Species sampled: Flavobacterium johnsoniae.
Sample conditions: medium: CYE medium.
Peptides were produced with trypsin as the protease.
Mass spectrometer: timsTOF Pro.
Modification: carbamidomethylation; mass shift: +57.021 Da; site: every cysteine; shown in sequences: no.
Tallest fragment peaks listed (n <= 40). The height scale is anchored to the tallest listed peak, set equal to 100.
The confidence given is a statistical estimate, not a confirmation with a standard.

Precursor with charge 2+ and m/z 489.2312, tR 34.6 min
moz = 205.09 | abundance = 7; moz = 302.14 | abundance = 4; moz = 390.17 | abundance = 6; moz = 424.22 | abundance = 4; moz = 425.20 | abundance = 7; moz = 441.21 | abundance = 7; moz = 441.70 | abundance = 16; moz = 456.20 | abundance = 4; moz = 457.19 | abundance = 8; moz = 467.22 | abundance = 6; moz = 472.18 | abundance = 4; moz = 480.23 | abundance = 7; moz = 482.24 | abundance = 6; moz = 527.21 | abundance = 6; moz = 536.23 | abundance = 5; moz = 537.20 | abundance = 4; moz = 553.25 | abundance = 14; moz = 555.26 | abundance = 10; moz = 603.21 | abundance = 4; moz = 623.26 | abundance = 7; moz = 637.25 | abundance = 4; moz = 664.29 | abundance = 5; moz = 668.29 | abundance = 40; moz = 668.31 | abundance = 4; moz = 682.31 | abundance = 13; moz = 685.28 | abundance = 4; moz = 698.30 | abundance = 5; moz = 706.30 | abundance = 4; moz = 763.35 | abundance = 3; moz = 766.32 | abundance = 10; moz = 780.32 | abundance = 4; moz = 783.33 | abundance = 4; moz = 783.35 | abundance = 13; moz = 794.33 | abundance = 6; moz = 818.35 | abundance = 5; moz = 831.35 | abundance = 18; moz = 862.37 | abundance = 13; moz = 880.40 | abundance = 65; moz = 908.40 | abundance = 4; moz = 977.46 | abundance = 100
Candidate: PPTEENYK
ID confidence: almost certain, 99%
Molecular formula: C43H64N10O16
Intensity explained: 65%
Cleavages seen: 7 of 7
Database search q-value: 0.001
Neutral mass: 976.448 Da
What each peak is:
424.22  y3
425.20  b4
480.23  precursor-H2O(2+)
536.23  b5-H2O
553.25  y4
664.29  y5-H2O
668.29  b6
682.31  y5
766.32  y6-NH3
783.35  y6
831.35  b7
880.40  y7
977.46  precursor